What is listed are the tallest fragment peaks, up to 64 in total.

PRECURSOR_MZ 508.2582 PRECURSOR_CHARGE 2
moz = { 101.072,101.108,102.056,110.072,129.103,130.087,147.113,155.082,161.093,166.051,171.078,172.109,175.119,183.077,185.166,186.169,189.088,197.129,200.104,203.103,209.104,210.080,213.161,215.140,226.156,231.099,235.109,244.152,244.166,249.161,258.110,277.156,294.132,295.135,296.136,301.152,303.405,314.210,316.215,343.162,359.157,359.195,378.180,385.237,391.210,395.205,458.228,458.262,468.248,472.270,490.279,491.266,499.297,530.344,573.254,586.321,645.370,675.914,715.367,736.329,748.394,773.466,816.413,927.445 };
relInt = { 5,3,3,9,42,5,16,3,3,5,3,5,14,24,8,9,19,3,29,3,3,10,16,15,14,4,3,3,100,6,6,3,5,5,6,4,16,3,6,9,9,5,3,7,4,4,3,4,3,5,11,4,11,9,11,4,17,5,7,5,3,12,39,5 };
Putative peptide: AQTEQVDPK [very strong, 99%]
Calculated monoisotopic mass: 1014.4982 Da
Mass error: +3.6 ppm
Intensity explained: 52%
Backbone bonds with an ion: 7 of 8
Termini: one end was not made by the enzyme
Order not shown by the fragments: A1-Q2
Fragment ions: immonium Q 101.07; immonium K 101.11; immonium E 102.06; y1-H2O 129.10; y1-NH3 130.09; y1 147.11; a2 172.11; b2-NH3 183.08; b2 200.10; y2-H2O 226.16; y2 244.17; b3 301.15; internal QVD 343.16; internal QTE 359.16; y3 359.20; internal TEQV 458.23; y4 458.26; y5 586.32; y6 715.37; y7 816.41; y8-NH3 927.45

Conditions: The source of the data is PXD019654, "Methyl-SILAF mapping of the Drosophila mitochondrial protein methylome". Source organism: Drosophila melanogaster. Enzymatic digestion was performed using trypsin. The spectra were recorded with HCD fragmentation.